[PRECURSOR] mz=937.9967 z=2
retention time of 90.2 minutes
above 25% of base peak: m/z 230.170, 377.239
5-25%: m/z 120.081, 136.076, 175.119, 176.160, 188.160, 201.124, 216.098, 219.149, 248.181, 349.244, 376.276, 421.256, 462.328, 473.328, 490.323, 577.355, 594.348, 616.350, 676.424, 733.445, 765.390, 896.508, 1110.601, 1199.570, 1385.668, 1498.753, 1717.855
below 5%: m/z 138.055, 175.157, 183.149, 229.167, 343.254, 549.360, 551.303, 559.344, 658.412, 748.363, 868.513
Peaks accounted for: 120.081 [Imm-F], 136.076 [Imm-Y], 175.119 [y1], 201.124 [int IS], 216.098 [int NT], 230.170 [intact tag], 349.244 [a1], 377.239 [b1], 421.256 [y3], 462.328 [a2], 490.323 [b2], 549.360 [a3], 559.344 [b3-18], 577.355 [b3], 658.412 [b4-18], 676.424 [b4], 733.445 [b5], 748.363 [y6-17], 765.390 [y6], 868.513 [a6], 896.508 [b6], 1110.601 [b8], 1199.570 [y10], 1385.668 [y12], 1498.753 [y13]
Candidate: [TMT6plex]-FISVGYVDNTEFVR 90% or [TMT6plex]-FISVGYVDDTQFVR 10%
Modifications: a TMT 6/10/11-plex tag on the N-terminus; Formula: C84[13C]4H132N19[15N]O25; Calculated mass: 1873.9777 Da; Precursor mass error: +0.6 ppm; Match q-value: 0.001; Measured neutral mass: 1873.979 Da

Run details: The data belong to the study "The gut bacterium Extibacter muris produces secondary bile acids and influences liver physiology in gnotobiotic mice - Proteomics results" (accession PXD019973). Sample species: Mus musculus. Cleavage enzyme: trypsin. The peptides were measured on Q Exactive HF.